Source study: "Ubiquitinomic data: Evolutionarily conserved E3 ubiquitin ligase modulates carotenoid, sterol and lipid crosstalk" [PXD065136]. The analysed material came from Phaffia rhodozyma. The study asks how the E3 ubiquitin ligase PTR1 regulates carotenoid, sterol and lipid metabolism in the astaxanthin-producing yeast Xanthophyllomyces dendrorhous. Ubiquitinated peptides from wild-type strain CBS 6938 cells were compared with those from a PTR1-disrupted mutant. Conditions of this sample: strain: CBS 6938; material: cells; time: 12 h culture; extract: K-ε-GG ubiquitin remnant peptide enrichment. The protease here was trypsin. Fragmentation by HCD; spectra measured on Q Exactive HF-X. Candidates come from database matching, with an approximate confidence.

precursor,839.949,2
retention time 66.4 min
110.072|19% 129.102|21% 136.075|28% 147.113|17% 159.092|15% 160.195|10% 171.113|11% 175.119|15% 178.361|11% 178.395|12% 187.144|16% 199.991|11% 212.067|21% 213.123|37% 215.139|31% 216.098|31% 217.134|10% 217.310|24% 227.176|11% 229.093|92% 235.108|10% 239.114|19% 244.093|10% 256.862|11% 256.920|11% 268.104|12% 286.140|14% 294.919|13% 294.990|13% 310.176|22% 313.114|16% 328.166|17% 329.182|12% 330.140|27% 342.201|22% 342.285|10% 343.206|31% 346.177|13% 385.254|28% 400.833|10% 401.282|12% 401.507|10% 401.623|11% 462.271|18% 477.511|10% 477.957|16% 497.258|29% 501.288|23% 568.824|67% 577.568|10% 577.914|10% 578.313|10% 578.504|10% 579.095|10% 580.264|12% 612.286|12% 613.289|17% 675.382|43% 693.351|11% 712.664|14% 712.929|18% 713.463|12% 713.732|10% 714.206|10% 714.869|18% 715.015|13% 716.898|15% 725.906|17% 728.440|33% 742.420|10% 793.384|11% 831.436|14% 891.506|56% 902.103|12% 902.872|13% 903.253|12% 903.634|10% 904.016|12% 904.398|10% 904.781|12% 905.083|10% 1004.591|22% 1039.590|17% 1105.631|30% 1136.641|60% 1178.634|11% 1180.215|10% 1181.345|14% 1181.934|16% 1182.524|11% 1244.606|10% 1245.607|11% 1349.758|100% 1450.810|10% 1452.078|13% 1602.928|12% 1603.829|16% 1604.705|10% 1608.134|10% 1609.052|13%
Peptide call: NNTPFTIYGTGKPLR (0.99)
Modified residues: none
Elemental formula: C76H119N21O22
Matched intensity: 34%
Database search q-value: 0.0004
Order not shown by the fragments: P4-F5, G9-K12, P13-L14
Labelled peaks: y(1) 175.12, y(3) 385.25, y(7) 728.44, y(8) 891.51, y(9) 1004.59, y(10) 1105.63, y(12) 1349.76, y(12)²⁺ 675.38, y(13) 1450.81, y(13)²⁺ 725.91, b(2) 229.09, b(3) 330.14, y(13)-H2O²⁺ 716.90, b(2)-NH3 212.07, b(3)-NH3 313.11, precursor-NH3²⁺ 831.44, int(GTG) 216.10, int(TPF-H2O) 328.17, int(TPF) 346.18, immonium Y 136.08